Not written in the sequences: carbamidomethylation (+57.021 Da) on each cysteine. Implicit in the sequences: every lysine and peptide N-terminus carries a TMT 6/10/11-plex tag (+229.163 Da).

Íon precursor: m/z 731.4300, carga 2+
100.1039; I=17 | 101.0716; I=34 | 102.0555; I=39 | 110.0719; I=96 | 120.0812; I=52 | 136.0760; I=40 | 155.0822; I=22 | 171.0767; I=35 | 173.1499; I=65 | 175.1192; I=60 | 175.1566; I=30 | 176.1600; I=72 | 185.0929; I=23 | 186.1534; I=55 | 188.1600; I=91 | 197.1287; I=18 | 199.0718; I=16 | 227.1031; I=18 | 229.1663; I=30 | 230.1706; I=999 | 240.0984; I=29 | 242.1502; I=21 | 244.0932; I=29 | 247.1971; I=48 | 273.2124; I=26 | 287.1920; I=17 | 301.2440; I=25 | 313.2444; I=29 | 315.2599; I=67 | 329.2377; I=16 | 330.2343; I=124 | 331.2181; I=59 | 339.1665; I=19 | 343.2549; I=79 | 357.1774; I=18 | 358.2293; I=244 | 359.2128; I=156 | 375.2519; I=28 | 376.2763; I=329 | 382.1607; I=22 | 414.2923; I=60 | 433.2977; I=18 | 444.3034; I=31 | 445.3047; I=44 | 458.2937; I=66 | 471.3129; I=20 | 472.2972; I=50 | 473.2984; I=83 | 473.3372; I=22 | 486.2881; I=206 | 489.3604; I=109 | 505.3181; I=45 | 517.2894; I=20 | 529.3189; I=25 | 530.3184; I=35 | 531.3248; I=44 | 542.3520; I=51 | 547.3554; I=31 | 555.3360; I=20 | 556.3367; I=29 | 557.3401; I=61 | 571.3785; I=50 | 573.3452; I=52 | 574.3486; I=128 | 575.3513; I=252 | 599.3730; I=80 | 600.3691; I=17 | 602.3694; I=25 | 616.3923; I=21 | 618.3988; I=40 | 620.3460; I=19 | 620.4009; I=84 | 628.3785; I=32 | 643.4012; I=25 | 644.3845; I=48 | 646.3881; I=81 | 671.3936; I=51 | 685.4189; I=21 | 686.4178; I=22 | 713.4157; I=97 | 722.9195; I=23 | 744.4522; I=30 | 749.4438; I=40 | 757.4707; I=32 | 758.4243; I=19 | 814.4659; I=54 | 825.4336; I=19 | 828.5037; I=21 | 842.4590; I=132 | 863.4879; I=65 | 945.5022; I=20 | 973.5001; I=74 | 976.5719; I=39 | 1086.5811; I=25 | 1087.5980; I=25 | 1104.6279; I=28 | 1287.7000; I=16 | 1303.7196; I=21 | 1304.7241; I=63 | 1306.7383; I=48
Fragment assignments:
* 101.0716 = Imm-Q
* 102.0555 = Imm-E
* 230.1706 = tag ion
* 330.2343 = a1
* 339.1665 = LNE-18 internal
* 357.1774 = LNE internal
* 358.2293 = b1
* 376.2763 = y1
* 458.2937 = a2
* 486.2881 = b2
* 489.3604 = y2
* 571.3785 = a3
* 599.3730 = b3
* 620.4009 = y3
* 685.4189 = a4
* 713.4157 = b4
* 722.9195 = precursor-17^2
* 749.4438 = y4
* 814.4659 = a5
* 825.4336 = b5-17
* 842.4590 = b5
* 863.4879 = y5
* 945.5022 = a6
* 973.5001 = b6
* 976.5719 = y6
* 1086.5811 = b7
* 1087.5980 = y7-17
* 1104.6279 = y7
Interpretation: QQLNEMLK (near certain)
Theoretical neutral mass: 1460.8427 Da | Precursor error: +1.9 ppm | Cleavages seen: 7 of 7 | Protein's organism: Mus musculus | Measured neutral mass: 1460.845 Da | Residues the ladder does not order: none
Probable second peptide in the scan: LAQESTM[Oxidation]DVENDKQQLDEK [z=4] - b2 414.2923, y2 505.3181, b3 542.3520, y3 620.3460, b4 671.3936, b5 758.4243

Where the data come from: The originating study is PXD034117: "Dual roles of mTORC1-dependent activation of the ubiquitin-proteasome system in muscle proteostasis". Source species: Mus musculus. The sample: material: skeletal muscle. The enzyme used for digestion was trypsin. The data come from Q Exactive HF.